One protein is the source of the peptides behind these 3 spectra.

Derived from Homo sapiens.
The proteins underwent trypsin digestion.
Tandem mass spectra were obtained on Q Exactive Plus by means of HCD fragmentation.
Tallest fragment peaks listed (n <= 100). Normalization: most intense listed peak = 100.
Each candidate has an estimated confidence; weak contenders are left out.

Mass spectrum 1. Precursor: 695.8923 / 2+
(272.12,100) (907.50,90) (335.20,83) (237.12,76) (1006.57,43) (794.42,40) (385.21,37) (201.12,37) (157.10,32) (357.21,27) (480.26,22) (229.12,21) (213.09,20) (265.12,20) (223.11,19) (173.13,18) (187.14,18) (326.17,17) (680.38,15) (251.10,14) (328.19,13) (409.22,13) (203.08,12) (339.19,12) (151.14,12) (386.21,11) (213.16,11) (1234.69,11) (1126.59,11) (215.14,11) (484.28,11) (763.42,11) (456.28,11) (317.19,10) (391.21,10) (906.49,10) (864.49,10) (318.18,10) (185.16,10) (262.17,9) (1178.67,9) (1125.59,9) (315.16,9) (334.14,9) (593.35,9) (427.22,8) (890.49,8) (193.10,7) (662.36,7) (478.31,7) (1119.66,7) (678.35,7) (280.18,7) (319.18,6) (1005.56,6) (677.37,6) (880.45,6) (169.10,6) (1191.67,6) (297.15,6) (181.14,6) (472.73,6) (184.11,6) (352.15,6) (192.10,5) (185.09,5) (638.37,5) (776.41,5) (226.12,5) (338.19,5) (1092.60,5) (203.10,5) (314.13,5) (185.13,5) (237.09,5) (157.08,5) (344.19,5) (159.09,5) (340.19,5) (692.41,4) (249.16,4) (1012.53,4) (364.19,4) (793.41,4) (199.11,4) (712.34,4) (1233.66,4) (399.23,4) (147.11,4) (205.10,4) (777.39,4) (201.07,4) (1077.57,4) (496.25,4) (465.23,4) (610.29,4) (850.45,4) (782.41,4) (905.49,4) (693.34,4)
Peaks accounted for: y_1 +K[Label:2H(4)] = 151.14; y_2 +E = 280.18; y_3 +E = 409.22; y_4 +A = 480.26; y_5 +L = 593.35; y_6 +S = 680.38; y_7 +N = 794.42; y_8 +L = 907.50; y_9 +V = 1006.57; y_10 +L = 1119.66; y_11 +D = 1234.69; b_2 +GV = 157.10; b_3 +D = 272.12; b_4 +L = 385.21; b_5 +V = 484.28; y_2-H2O = 262.17; y_3-H2O = 391.21; y_7-H2O = 776.41; a_4 = 357.21; a_5 = 456.28; int LNS-H2O = 297.15; int LNS = 315.16; int VDL = 328.19; int NSLA = 386.21
Candidate sequences:
1. GVDLVLNSLAEEK[Label:2H(4)] (99%)

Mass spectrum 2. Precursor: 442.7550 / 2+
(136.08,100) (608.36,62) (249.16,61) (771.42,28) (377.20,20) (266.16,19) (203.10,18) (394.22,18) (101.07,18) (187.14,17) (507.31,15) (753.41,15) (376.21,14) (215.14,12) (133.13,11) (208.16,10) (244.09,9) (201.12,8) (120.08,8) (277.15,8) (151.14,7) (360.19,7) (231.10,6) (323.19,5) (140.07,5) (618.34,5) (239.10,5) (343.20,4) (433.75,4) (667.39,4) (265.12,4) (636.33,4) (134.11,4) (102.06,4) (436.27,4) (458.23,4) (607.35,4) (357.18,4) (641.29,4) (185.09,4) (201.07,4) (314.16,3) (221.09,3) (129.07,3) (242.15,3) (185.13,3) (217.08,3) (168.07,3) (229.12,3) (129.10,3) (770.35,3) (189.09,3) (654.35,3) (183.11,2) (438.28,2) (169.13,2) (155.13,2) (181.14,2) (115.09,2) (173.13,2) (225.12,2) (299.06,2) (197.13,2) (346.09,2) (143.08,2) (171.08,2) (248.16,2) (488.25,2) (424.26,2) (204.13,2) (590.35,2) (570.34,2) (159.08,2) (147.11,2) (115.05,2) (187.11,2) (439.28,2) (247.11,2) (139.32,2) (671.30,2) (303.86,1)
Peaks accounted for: y_1 +K[Label:2H(4)] = 151.14; y_2 +D = 266.16; y_3 +Q = 394.22; y_4 +L = 507.31; y_5 +T = 608.36; y_6 +Y = 771.42; b_2 +LY = 277.15; y_1-H2O = 133.13; y_1-NH3 = 134.11; y_2-H2O = 248.16; y_3-H2O = 376.21; y_3-NH3 = 377.20; y_5-H2O = 590.35; y_6-H2O = 753.41; b_3-H2O = 360.19; a_2 = 249.16; precursor-H2O^2+ = 433.75; int TL-CO = 187.14; int TL-H2O = 197.13; int TL = 215.14; int QD = 244.09; int YT-H2O = 247.11; int YT = 265.12; int TLQ = 343.20; int LQD = 357.18; int TLQD = 458.23; immonium Q = 101.07; immonium Y = 136.08
Candidate sequences:
1. LYTLQDK[Label:2H(4)] (99%)

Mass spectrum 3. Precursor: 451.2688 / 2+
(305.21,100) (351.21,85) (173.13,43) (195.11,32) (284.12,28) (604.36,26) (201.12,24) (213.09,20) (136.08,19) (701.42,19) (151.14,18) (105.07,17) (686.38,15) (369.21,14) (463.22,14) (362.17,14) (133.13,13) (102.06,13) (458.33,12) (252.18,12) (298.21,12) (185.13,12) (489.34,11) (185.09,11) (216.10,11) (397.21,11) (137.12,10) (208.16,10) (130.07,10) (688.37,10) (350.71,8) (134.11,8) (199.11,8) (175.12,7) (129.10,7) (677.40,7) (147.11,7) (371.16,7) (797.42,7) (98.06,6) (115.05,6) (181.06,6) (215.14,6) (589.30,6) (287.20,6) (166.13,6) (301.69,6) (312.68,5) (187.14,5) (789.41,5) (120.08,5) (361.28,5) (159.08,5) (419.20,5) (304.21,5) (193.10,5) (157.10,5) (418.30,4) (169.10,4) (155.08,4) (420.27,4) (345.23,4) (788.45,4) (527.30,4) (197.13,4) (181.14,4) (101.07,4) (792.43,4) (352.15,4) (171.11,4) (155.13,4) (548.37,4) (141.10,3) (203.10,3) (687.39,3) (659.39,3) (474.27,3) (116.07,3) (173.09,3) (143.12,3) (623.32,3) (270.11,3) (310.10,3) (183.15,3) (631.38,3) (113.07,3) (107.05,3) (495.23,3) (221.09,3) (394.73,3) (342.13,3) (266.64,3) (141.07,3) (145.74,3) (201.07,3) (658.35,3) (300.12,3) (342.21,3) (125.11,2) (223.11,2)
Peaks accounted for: y_1 +K[Label:2H(4)] = 151.14; y_2 +G = 208.16; y_3 +P = 305.21; y_4 +I = 418.30; y_5 +A = 489.34; y_6 +D = 604.36; y_7 +P = 701.42; y_7^2+ = 351.21; y_8 +S = 788.45; y_8^2+ = 394.73; b_2 +LS = 201.12; y_1-H2O = 133.13; y_1-NH3 = 134.11; y_3-H2O = 287.20; y_7-H2O^2+ = 342.21; a_2 = 173.13; int PDA = 284.12; int SPD = 300.12; int SPDA = 371.16; int PDAI = 397.21
Candidate sequences:
1. LSPDAIPGK[Label:2H(4)] (99%)

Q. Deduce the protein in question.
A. Fatty acid synthase (FASN, P49327).